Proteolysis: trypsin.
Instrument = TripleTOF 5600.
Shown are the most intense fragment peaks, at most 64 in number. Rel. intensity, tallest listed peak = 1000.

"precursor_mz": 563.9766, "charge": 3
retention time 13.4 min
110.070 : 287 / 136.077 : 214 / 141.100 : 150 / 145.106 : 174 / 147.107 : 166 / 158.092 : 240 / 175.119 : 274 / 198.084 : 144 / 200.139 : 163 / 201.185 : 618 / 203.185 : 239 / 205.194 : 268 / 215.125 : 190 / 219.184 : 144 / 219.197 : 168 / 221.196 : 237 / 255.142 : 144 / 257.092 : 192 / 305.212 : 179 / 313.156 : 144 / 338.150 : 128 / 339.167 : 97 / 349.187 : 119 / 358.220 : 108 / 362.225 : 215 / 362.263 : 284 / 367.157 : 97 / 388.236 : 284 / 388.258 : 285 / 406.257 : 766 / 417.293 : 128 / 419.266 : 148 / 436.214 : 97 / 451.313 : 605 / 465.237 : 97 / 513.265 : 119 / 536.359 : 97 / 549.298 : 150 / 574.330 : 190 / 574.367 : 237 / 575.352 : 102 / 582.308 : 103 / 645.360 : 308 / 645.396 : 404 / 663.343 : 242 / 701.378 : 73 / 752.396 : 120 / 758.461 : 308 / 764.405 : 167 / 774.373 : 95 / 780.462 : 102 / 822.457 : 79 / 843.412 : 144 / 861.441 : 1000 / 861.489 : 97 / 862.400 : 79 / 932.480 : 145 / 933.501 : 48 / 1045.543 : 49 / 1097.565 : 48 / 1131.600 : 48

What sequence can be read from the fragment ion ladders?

Precursor (3+) at m/z 563.9766: neutral mass 1688.908 Da.

Here is the y series, read from the C-terminus and starting from water plus a proton (19.018):
y1 175.119: +156.101 = R
y3 349.187: +174.068 = tentatively S + S
y4 436.214: +87.027 = S
y5 549.298: +113.084 = L/I
y6 663.343: +114.045 = N
y8 861.441: +198.098 = possibly P + T
y9 932.480: +71.039 = A
Remaining mass between the last y ion and MH+: 757.44 = an unassigned stretch

b-ion series, N-terminus onward, starting at 1.007 (a proton):
b1 406.257: +405.250 = T with the terminal +304.21
b? 645.396: +239.139 = an unassigned stretch
b? 758.461: +113.065 = L/I

These singly charged ions give only part of the sequence: [iTRAQ8plex]-T[gap 239.139]LA[gap 198.098]NLS[gap 174.068]R. Leu and Ile weigh the same, so both are written L.

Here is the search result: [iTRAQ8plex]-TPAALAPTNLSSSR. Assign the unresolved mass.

- PAA: calculated 239.127, observed 239.139
- PT: calculated 198.100, observed 198.098
- SS: calculated 174.064, observed 174.068
Its calculated mass is 1688.936 Da, and the precursor gives 1688.908.

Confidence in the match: 0.99
Identified fragments: y1-NH3 (158.092) | y1 (175.119) | whole tag (305.212) | y3 (349.187) | b1 (406.257) | y4 (436.214) | int(PTNLS) (513.265) | y5 (549.298) | b4 (645.396) | y6 (663.343) | b5 (758.461) | y8 (861.441) | y9 (932.480) | y10 (1045.543)